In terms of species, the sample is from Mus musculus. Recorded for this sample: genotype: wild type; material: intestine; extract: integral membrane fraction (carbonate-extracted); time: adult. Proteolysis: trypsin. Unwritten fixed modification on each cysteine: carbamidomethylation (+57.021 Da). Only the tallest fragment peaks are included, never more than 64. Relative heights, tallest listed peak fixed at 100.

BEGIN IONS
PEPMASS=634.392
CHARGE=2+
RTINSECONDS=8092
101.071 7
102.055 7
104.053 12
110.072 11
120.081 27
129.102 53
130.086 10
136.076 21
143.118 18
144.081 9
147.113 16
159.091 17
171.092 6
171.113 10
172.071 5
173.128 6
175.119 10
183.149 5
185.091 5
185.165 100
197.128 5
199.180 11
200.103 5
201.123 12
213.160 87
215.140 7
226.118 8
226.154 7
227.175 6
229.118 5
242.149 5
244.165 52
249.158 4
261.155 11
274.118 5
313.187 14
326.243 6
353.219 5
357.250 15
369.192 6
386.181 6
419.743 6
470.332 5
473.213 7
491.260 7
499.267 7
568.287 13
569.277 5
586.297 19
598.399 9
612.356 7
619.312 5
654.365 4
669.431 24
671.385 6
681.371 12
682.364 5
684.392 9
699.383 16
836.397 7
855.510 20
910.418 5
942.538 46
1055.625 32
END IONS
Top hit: VLLSWAQLLPK
Estimated probability: 99%
Modifications: none; Elemental formula: C62H102N14O14; Theoretical neutral mass: 1266.7700 Da; Intensity explained: 65%; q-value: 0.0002; Species: Mus musculus; Residues the ladder does not order: V1-L2
Peak labels:
- y1, 147.113
- y2, 244.165
- y3, 357.250
- y4, 470.332
- y5, 598.399
- y6, 669.431
- y7, 855.510
- y8, 942.538
- y9, 1055.625
- b2, 213.160
- b3, 326.243
- y1-H2O, 129.102
- y1-NH3, 130.086
- y2-H2O, 226.154
- y7-NH3²⁺, 419.743
- a2, 185.165
- internal LS-CO, 173.128
- internal LL-CO, 199.180
- internal AQ, 200.103
- internal LS, 201.123
- internal LL, 227.175
- internal QL, 242.149
- internal SW, 274.118
- internal AQL, 313.187
- internal WAQ, 386.181
- internal SWAQ, 473.213
- internal WAQL, 499.267
- imm. Q, 101.071
- imm. W, 159.091